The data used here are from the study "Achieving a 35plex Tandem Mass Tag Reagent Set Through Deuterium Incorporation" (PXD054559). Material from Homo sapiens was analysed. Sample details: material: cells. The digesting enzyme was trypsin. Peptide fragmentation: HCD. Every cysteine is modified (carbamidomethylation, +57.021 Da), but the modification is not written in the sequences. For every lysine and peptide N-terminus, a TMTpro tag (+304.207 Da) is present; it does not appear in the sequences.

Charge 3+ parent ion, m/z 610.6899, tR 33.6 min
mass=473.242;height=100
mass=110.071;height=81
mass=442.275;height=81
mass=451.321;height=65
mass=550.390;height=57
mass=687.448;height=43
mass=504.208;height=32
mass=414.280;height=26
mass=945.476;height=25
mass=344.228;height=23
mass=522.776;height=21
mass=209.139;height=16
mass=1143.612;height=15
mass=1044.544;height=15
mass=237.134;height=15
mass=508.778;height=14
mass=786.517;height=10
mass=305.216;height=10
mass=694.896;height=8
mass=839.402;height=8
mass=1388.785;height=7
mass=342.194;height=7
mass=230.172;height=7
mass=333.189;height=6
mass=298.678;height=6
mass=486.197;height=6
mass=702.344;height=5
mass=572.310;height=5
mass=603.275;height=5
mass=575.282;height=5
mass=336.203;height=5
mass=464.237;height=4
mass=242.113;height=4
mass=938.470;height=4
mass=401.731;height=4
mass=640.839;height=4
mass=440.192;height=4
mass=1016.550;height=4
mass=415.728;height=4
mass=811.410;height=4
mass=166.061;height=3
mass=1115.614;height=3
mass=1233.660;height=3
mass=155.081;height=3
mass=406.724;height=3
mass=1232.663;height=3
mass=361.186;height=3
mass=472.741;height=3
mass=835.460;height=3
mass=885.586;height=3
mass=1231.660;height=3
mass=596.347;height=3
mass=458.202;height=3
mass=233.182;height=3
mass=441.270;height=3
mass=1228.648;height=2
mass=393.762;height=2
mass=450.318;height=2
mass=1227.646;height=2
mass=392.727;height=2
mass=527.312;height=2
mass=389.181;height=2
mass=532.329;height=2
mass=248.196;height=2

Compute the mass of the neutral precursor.
A neutral mass of 1829.048 Da follows from (m/z − 1.00728) × 3.

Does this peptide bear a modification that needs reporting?
No modification to report.

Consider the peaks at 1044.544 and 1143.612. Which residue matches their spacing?
The separation is 99.068, consistent with valine (V) at residue mass 99.068.

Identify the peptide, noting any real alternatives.
HPGSFDVVHVK
Conf.: confident, 99%
Also possible: none close

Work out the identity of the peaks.
110.071,imm H
155.081,int(PG)
209.139,int(VH-28)
237.134,int(VH)
242.113,int(PGS)
298.678,b3^2
305.216,tag ion
333.189,b4-18^2
336.203,int(VVH)
342.194,b4^2
344.228,y3^2
389.181,int(PGSF)
393.762,y4^2
406.724,b5-18^2
414.280,a1
415.728,b5^2
442.275,b1
451.321,y1
464.237,b6-18^2
473.242,b6^2
504.208,int(PGSFD)
522.776,b7^2
550.390,y2
572.310,b8^2
596.347,b3
603.275,int(PGSFDV)
640.839,b9^2
687.448,y3
694.896,y10^2
786.517,y4
885.586,y5
945.476,b6
1016.550,a7
1044.544,b7
1115.614,a8
1143.612,b8
1388.785,y10

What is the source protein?
Small ribosomal subunit protein eS4, X isoform (RPS4X, P62701), residues 201 to 211; it is shared, with other genes numbering 1.

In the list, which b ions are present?
b1, b3, b4, b5, b6, b7, b8 and b9.